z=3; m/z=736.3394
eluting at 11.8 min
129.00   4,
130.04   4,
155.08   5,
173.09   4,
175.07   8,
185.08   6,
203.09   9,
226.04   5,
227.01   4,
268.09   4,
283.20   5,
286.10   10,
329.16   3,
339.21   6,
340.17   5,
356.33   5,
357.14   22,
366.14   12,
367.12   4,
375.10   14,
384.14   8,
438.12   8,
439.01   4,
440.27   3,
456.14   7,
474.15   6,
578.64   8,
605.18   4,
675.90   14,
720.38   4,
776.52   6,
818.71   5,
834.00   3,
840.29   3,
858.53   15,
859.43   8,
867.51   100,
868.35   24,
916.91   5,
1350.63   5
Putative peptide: TTTAVPGAGTPESSDDDNSTKR (confidence 90%)
Elemental formula: C87H143N27O40
Precursor error: -1.0 ppm
Observed mass: 2205.996 Da
Order not fixed by the main ion series: T3-A4, G7-T10, P11-D16, N18-K21
Matched peaks: 175.07 (y1) | 605.18 (y5) | 720.38 (y6) | 1350.63 (y12) | 675.90 (y12^2+) | 818.71 (y16^2+) | 867.51 (y17^2+) | 578.64 (y17^3+) | 916.91 (y18^2+) | 203.09 (b2) | 375.10 (b4) | 185.08 (b2-H2O) | 357.14 (b4-H2O) | 456.14 (b5-H2O) | 286.10 (b3-H2O or y2-NH3) | 858.53 (y17-H2O^2+ or b18^2+)

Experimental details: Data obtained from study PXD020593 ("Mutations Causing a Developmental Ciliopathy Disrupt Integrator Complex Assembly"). Species listed for the study: Drosophila melanogaster and Homo sapiens. Experimental condition: strain: S2. enzyme=trypsin. The mass spectrometer was Orbitrap Fusion. Fragments were measured at unit resolution, so match them within 0.5 m/z.